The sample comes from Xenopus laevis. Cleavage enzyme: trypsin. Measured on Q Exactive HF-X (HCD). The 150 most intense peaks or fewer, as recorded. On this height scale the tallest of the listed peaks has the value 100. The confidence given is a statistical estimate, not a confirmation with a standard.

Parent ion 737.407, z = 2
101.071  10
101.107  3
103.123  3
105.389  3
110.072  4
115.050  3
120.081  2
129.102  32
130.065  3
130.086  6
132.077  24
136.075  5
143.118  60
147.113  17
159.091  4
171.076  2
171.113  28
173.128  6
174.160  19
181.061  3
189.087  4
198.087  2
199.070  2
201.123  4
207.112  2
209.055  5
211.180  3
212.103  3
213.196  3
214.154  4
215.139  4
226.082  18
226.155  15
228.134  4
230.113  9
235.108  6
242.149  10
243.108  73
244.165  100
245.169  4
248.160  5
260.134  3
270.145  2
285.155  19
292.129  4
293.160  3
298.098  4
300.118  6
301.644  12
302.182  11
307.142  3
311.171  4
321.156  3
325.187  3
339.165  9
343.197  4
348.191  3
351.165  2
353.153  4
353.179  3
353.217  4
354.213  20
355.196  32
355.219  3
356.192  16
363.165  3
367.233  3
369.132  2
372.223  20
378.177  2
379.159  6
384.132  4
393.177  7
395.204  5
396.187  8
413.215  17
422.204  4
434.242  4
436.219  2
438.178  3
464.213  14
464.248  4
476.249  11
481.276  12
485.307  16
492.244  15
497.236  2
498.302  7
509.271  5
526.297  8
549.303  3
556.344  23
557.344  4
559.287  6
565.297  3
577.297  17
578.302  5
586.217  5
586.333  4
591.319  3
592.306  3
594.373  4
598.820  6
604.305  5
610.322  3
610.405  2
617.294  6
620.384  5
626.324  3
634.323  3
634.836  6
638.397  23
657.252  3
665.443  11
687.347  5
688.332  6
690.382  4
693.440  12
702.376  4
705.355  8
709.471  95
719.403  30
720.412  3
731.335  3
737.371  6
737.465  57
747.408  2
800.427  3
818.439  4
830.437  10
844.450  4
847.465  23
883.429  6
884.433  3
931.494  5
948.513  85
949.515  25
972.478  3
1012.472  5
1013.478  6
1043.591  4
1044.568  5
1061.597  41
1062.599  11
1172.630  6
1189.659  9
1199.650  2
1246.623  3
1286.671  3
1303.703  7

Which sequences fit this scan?
  GINQLTQYALQPK [99%]

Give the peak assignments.
immonium Q 101.071, immonium K 101.107, y1-H2O 129.102, y1-NH3 130.086, immonium Y 136.075, a2 143.118, y1 147.113, b2 171.113, int. YA-CO 207.112, int. TQ-H2O 212.103, int. QL-CO 214.154, int. LT 215.139, y2-H2O 226.155, int. IN 228.134, int. TQ 230.113, int. YA 235.108, int. QL 242.149, int. NQ 243.108, y2 244.165, y2 iso1 245.169, b3 285.155, int. QY 292.129, int. QLT-H2O 325.187, int. QLT 343.197, int. YAL 348.191, y3-H2O 354.213, y3-NH3 355.196, y3-H2O iso1 355.219, int. INQ 356.192, int. QYA 363.165, y3 372.223, int. TQY 393.177, b4-H2O 395.204, b4-NH3 396.187, b4 413.215, int. TQYA 464.213, int. QYAL 476.249, y4 485.307, a5 498.302, b5-NH3 509.271, b5 526.297, y5 556.344, y5 iso1 557.344, b6-NH3 610.322, y6-NH3 702.376, y6 719.403, y6 iso1 720.412, y7-NH3 830.437, y7 847.465, y8-NH3 931.494, y8 948.513, y8 iso1 949.515, b9-NH3 972.478, y9-H2O 1043.591, y9-NH3 1044.568, y9 1061.597, y9 iso1 1062.599, y10-NH3 1172.630, y10 1189.659, y11-NH3 1286.671, y11 1303.703

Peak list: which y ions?
y1, y2, y3, y4, y5, y6, y7, y8, y9, y10 and y11.

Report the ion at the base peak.
m/z 244.165: y2, the last 2 residues (PK), charge 1+.

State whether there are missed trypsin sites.
Zero missed sites.